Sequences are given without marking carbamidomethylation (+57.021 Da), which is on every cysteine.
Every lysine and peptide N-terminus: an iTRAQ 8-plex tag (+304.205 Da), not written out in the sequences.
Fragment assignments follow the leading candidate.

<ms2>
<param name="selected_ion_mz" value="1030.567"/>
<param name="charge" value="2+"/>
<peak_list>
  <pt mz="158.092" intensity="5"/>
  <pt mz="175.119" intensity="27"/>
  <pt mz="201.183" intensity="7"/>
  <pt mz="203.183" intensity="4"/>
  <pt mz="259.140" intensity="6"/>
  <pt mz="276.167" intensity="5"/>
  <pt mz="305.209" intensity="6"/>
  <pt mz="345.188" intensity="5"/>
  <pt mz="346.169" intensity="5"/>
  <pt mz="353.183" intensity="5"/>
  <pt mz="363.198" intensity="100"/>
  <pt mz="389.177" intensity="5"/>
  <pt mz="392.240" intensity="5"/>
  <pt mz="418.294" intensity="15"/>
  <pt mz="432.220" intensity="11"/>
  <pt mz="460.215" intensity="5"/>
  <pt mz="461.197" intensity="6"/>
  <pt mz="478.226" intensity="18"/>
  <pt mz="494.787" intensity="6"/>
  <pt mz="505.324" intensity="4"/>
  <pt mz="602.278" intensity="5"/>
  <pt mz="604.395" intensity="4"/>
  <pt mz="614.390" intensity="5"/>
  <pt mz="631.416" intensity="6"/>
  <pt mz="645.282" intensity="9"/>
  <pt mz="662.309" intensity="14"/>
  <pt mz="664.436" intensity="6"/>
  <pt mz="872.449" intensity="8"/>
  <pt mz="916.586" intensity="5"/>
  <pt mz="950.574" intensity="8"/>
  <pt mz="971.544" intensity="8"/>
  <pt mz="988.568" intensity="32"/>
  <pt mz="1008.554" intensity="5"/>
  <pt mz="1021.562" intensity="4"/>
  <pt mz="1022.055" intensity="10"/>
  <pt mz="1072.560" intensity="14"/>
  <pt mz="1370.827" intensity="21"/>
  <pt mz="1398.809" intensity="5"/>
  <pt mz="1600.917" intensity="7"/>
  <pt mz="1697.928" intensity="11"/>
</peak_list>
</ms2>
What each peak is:
158.092 y1-17
175.119 y1
259.140 y2-17
276.167 y2
345.188 y3-18
346.169 y3-17
363.198 y3
418.294 b1
460.215 y4-18
461.197 y4-17
478.226 y4
614.390 b3-17
631.416 b3
645.282 y6-17
662.309 y6
872.449 y8
971.544 b6-17
988.568 b6
1021.562 p-18^2
1022.055 p-17^2
1072.560 y10
1370.827 a10
1398.809 b10
1697.928 b13
Candidate: IGRIEDVTPIPSDSTR (prob. 99%)
Modified residues: only the fixed ones | Elemental formula: C81[13C]7H150N25[15N]O30 | Intensity explained: 79% | Protein: 40S ribosomal protein S14 (PHATRDRAFT_50886, B7FXK9) | Neutral mass: 2059.119 Da

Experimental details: The sample was taken from Phaeodactylum tricornutum. Proteolysis: trypsin. The peptides were measured on LTQ Orbitrap Velos.